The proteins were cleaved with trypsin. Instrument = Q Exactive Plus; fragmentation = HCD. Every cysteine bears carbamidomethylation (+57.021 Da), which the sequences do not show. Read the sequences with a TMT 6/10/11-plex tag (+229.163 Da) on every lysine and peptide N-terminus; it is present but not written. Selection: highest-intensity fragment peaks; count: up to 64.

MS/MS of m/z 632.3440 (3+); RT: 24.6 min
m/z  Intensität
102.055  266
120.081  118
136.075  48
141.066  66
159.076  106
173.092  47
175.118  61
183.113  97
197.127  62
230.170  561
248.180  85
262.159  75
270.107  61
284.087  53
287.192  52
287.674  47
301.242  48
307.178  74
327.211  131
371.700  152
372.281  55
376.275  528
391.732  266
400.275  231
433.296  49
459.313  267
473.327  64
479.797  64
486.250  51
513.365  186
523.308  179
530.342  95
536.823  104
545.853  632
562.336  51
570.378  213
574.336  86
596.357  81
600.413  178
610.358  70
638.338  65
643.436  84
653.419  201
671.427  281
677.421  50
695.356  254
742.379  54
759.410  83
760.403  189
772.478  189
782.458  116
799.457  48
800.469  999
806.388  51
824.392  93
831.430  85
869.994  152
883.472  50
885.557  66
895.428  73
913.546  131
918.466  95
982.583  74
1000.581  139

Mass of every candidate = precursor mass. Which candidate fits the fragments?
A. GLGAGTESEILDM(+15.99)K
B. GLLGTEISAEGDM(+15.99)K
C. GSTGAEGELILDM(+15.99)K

B

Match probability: 0.99
Ions assigned: 102.06 -> immonium E, 141.07 -> internal GT-H2O, 159.08 -> internal GT, 230.17 -> whole tag, 262.16 -> y2²⁺, 287.19 -> b1, 372.28 -> a2, 376.28 -> y1, 400.28 -> b2, 459.31 -> y2-CH4SO, 513.37 -> b3, 523.31 -> y2, 570.38 -> b4, 574.34 -> y3-CH4SO, 638.34 -> y3, 643.44 -> a5, 653.42 -> b5-H2O, 671.43 -> b5, 695.36 -> y4, 760.40 -> y5-CH4SO, 772.48 -> a6, 782.46 -> b6-H2O, 800.47 -> b6, 806.39 -> y5-H2O, 824.39 -> y5, 885.56 -> a7, 895.43 -> y6, 913.55 -> b7, 918.47 -> y7-CH4SO, 982.58 -> b8-H2O, 1000.58 -> b8